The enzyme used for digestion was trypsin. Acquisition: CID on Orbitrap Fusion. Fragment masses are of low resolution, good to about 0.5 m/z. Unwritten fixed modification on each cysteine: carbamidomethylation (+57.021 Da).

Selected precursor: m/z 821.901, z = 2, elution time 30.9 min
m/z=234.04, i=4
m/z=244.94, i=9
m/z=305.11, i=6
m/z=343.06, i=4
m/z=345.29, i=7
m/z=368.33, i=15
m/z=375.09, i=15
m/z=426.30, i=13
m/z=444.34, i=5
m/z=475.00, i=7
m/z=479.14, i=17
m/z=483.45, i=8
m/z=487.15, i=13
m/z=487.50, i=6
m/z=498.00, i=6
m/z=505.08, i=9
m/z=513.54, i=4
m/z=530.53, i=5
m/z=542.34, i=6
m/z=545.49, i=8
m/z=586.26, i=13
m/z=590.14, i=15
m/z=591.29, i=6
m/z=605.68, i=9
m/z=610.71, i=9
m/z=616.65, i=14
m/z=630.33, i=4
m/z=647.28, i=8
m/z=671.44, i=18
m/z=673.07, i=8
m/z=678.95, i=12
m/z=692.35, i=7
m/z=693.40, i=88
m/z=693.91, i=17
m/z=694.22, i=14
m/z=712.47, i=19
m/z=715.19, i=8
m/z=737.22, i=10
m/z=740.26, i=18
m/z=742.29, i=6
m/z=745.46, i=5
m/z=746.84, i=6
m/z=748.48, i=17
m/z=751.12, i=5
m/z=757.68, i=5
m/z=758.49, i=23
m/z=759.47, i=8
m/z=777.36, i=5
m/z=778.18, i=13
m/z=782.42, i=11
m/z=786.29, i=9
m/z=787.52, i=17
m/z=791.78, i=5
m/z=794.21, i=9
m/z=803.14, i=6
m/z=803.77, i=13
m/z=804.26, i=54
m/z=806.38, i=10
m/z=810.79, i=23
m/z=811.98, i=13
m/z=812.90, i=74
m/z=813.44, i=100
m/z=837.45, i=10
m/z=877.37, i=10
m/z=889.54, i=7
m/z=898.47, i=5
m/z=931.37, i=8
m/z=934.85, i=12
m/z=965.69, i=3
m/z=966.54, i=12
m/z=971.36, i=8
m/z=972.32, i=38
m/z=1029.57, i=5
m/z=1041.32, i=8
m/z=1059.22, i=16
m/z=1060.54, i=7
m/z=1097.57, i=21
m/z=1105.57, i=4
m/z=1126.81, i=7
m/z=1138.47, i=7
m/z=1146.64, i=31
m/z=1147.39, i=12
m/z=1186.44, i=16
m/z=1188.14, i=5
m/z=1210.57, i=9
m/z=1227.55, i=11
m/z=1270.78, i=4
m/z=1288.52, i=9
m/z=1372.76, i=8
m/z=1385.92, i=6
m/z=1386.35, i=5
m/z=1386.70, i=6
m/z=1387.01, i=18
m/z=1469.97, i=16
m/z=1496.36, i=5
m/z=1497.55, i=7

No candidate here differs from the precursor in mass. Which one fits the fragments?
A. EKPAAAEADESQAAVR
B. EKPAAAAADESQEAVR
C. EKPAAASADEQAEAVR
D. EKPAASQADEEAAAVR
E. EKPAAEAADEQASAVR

It is D, EKPAASQADEEAAAVR.

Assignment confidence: 0.99
Matched peaks:
y3: 345.29
y5: 487.15
y6: 616.65
y7: 745.46
y9: 931.37
y10++: 530.53
y11: 1146.64
y13: 1288.52
y14: 1385.92
y14++: 693.40
y15++: 757.68
b4: 426.30
b7: 712.47
b9: 898.47
b12: 1227.55
b11-H2O: 1138.47
b12-NH3: 1210.57
parent-H2O++: 812.90